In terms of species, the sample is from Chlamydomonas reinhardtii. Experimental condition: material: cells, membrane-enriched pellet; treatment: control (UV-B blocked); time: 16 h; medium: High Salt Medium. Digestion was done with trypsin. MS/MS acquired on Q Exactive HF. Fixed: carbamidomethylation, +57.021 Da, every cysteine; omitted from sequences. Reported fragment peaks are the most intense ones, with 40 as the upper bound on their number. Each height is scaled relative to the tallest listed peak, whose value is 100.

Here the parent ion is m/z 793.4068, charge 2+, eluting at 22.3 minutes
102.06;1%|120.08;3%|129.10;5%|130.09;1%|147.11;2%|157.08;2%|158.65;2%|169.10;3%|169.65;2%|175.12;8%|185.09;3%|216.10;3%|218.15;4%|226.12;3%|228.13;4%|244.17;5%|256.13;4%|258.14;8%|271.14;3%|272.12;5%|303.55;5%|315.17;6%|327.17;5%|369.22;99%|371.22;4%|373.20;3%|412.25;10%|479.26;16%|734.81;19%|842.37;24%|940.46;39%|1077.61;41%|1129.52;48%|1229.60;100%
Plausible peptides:
1) GTVVTTSEVEVDPPR | 90%
Modifications: none | Calculated mass: 1584.7995 Da | Mass error: -0.3 ppm | Intensity explained: 44% | Backbone bonds with an ion: 4 of 14 | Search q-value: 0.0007 | From protein: Plastid lipid-associated protein/fibrillin conserved domain-containing protein (CHLRE_03g197650v5, A0A2K3DYR0) | Location: 180-194 | Protein's organism: Chlamydomonas reinhardtii | Observed mass: 1584.799 Da
Marked peaks:
mz,ion
102.06,immonium E
175.12,y1
258.14,b3
369.22,y3
1229.60,y11